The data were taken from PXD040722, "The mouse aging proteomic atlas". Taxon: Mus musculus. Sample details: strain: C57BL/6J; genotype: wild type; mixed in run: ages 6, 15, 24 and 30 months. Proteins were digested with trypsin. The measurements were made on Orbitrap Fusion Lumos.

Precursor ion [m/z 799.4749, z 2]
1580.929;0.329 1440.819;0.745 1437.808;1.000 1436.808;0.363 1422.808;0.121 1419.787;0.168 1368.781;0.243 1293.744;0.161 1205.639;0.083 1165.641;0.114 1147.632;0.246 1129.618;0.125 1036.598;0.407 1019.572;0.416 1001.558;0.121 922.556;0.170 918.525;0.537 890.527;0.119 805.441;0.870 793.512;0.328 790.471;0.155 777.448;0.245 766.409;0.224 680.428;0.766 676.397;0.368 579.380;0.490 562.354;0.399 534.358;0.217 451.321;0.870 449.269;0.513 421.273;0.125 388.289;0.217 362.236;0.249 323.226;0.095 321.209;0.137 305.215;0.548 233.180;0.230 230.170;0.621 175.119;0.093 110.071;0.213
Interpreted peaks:
m/z 451.321: y1
m/z 579.380: y2
m/z 680.428: y3
m/z 793.512: y4
m/z 922.556: y5
m/z 1036.598: y6
m/z 362.236: b1
m/z 449.269: b2
m/z 562.354: b3
m/z 676.397: b4
m/z 805.441: b5
m/z 918.525: b6
m/z 1019.572: b7
m/z 1147.632: b8
m/z 1001.558: b7-H2O
m/z 1129.618: b8-H2O
m/z 421.273: a2
m/z 534.358: a3
m/z 777.448: a5
m/z 890.527: a6
m/z 790.471: parent-H2O 2+
m/z 305.215: intact tag
Leading candidate: (+304.21)-GSINELTQK(+304.21) [99%]
Modified residues: a TMTpro tag on the N-terminus and a TMTpro tag on K9
Elemental formula: C57[13C]14H122N14[15N]4O22
Calculated mass: 1596.9332 Da
Mass error: +1.3 ppm
Explained intensity: 62%
Residues the ladder does not order: none